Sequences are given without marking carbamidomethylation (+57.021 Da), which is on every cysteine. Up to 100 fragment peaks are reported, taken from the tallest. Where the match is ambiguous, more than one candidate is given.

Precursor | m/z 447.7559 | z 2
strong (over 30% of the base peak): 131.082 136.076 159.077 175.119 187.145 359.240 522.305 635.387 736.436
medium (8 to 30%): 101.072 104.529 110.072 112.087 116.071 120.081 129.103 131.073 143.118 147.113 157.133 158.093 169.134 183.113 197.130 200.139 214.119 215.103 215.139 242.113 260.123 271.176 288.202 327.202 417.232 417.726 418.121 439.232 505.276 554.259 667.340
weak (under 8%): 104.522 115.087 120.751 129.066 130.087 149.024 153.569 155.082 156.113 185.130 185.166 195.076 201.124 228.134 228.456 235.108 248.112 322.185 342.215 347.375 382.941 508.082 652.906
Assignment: SATLYAIR
Confidence in the match: 99%
Next best: none found
Modifications: none; Molecular formula: C40H67N11O12; Mass error: +0.2 ppm; Matched intensity: 63%; Bond coverage: 6 of 7; Species: Bordetella bronchiseptica; Precursor neutral mass: 893.497 Da; Stretches of unproven order: S1-A2
Explained peaks: immonium R-NH3 (112.09) | a2 (131.08) | immonium Y (136.08) | internal-AI-CO (157.13) | y1-NH3 (158.09) | b2 (159.08) | y1 (175.12) | internal-AI (185.13) | internal-TL-CO (187.15) | internal-TL-H2O (197.13) | internal-TL (215.14) | internal-YA (235.11) | b3-H2O (242.11) | b3 (260.12) | y2-NH3 (271.18) | y2 (288.20) | y3-NH3 (342.22) | y3 (359.24) | y4-NH3 (505.28) | y4 (522.31) | y5 (635.39) | y6 (736.44)

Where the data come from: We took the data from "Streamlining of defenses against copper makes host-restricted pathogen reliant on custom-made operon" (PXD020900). Organism(s): Bordetella bronchiseptica. Recorded for this sample: material: cells; medium: Stainer-Scholte medium. Cleaved with trypsin. Acquired on Q Exactive.